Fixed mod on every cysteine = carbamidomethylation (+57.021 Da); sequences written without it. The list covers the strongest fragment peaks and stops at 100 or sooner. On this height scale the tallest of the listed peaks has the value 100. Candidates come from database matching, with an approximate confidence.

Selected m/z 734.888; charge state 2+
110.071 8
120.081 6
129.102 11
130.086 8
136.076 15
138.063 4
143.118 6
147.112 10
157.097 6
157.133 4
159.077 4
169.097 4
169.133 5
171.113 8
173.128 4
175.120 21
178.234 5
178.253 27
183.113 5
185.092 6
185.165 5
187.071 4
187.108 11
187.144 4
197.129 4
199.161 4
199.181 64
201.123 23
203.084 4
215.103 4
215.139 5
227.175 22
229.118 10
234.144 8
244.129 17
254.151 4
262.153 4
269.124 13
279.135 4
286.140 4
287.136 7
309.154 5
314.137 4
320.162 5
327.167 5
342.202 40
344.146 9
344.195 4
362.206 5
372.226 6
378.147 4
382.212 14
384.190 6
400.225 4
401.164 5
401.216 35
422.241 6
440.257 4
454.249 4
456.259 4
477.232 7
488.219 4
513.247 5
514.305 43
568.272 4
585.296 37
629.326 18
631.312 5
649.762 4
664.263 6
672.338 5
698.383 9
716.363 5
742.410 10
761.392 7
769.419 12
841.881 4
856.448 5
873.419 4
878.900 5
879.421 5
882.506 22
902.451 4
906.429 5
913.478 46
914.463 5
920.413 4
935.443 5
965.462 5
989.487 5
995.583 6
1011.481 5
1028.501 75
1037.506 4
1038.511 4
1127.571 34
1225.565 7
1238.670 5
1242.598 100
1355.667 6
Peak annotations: 175.120 [y1 +R] | 401.216 [y3 +PE] | 629.326 [y5 +DL] | 742.410 [y6 +L] | 856.448 [y7 +N] | 913.478 [y8 +G] | 1028.501 [y9 +D] | 1127.571 [y10 +V] | 1242.598 [y11 +D] | 227.175 [b2 +II] | 342.202 [b3 +D] | 287.136 [y2-17] | 384.190 [y3-17] | 1011.481 [y9-17] | 1225.565 [y11-17] | 199.181 [a2] | 187.108 [DV-28 internal] | 201.123 [ID-28 internal] | 215.103 [DV internal] | 229.118 [ID internal]
Proposed sequence: IIDVDGNLDLPER (prob. 0.99)
PTMs: none
Chemical formula: C63H105N17O23
Calculated mass: 1467.7569 Da
Measured neutral mass: 1467.761 Da
Termini: one end was not made by the enzyme

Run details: Derived from Moorella thermoacetica ATCC 39073. The sample was digested using trypsin. Setup: Orbitrap Fusion Lumos, HCD.